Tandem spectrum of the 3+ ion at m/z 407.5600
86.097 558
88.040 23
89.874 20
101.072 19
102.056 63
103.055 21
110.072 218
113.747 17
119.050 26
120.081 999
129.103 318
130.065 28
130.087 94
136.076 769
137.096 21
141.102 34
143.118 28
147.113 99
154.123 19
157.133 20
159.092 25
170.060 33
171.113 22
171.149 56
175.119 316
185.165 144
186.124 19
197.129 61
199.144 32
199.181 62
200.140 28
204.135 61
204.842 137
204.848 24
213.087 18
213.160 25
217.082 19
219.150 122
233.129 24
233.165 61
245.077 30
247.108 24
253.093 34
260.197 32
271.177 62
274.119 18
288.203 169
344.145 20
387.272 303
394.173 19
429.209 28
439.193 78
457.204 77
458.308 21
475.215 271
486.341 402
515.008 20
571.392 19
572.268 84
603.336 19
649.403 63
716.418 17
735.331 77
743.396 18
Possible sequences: {"KGSSDPYVVLR": "99%"}
Monoisotopic mass: 1219.6561 Da
Mass error: +1.7 ppm
Backbone bonds with an ion: 7 of 10
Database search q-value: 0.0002
Fragment assignments:
- imm Y, 136.076
- imm L/I, 86.097
- y4, 486.341
- y1, 175.119
- y3, 387.272
- b5, 475.215
- y2, 288.203
- internal VL-CO, 185.165
- b6, 572.268
- b7, 735.331
- b5-H2O, 457.204
- y5, 649.403
- y2-NH3, 271.177
- internal VV-CO, 171.149
- internal VV, 199.144
- internal VL, 213.160
- imm D, 88.040
- b2, 186.124
- internal DP, 213.087

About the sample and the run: Peptides were generated by digestion with trypsin. These spectra were measured on Q Exactive.